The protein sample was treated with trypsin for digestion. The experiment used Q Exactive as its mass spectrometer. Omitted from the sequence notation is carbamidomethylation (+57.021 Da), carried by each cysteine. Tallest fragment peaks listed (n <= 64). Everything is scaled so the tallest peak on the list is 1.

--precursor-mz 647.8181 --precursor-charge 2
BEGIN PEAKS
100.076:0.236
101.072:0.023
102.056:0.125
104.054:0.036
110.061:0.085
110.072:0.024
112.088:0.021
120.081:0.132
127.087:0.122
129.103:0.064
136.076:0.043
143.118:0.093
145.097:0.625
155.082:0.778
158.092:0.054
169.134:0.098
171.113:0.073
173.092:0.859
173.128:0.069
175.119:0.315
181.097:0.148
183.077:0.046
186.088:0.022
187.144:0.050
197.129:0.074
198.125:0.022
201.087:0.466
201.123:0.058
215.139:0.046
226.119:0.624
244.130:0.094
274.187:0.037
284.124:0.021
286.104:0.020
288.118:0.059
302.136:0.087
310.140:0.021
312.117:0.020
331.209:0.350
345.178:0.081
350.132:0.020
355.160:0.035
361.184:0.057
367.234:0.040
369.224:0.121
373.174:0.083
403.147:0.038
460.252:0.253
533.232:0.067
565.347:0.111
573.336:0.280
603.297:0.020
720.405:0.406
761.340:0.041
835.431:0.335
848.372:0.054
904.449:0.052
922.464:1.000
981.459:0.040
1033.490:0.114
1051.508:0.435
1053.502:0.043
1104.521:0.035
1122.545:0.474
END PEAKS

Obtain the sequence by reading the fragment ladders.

Converting the precursor at m/z 647.8181 (2+) to neutral mass gives 1293.622 Da.

Start at 19.018 (water plus a proton) and follow the y series from the C-terminus:
y1 175.119: +156.101 = R
y2 274.187: +99.068 = V
y3 331.209: +57.022 = G
y4 460.252: +129.043 = E
y5 573.336: +113.084 = L/I
y6 720.405: +147.069 = F
y7 835.431: +115.026 = D
y8 922.464: +87.033 = S
y9 1051.508: +129.044 = E
y10 1122.545: +71.037 = A
From the last y ion to the intact peptide (MH+): 172.08 = possibly A + T (order not shown)

b fragments, read from the N-terminus, starting with one proton (1.007):
b2 173.092: +172.085 = possibly A + T (order not shown)
b3 244.130: +71.038 = A
b4 373.174: +129.044 = E

That gives [172.085]AESDFLEGVR; these steps do not settle the rest. L stands for leucine or isoleucine, which have the same mass.

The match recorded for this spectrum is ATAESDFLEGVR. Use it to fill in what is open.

172.085 = AT (calculated 172.085)
Total: 1293.620 Da calculated, 1293.622 Da from the precursor.

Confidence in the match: 0.99
Annotation: 175.119 is y1+ +R, 274.187 is y2+ +V, 331.209 is y3+ +G, 460.252 is y4+ +E, 573.336 is y5+ +L, 720.405 is y6+ +F, 835.431 is y7+ +D, 922.464 is y8+ +S, 1051.508 is y9+ +E, 1122.545 is y10+ +A, 173.092 is b2+ +AT, 244.130 is b3+ +A, 373.174 is b4+ +E, 158.092 is y1-NH3+, 904.449 is y8-H2O+, 1033.490 is y9-H2O+, 603.297 is y11-H2O++, 155.082 is b2-H2O+, 226.119 is b3-H2O+, 355.160 is b4-H2O+, 145.097 is a2+, 345.178 is a4+, 183.077 is internal-AE-H2O, 201.087 is internal-AE, 284.124 is internal-TAE-H2O, 288.118 is internal-AES, 302.136 is internal-TAE, 403.147 is internal-AESD, 102.056 is E immonium, 112.088 is R-NH3 immonium, 120.081 is F immonium